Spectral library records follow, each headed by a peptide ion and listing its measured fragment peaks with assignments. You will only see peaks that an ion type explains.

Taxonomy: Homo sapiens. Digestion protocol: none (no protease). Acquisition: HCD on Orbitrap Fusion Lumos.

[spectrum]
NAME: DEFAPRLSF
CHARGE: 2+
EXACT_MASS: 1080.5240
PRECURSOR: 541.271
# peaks
120.081 / 26 <immonium F>
166.086 / 9 <y1>
191.118 / 7 <int. FA-CO>
217.082 / 42 <a2>
219.113 / 5 <int. FA>
235.107 / 1 <y2-H2O>
245.077 / 58 <b2>
253.118 / 3 <y2>
254.161 / 2 <int. PR>
310.182 / 8 <y5++>
364.150 / 1 <a3>
374.135 / 4 <b3-H2O>
392.146 / 15 <b3>
454.276 / 1 <int. PRLS>
463.183 / 1 <b4>
522.308 / 2 <y4>
601.349 / 2 <y5-H2O>
602.333 / 2 <y5-NH3>
619.357 / 100 <y5>
672.382 / 3 <y6-H2O>
690.394 / 51 <y6>
716.341 / 2 <b6>
916.455 / 3 <b8>
Conf.: 99%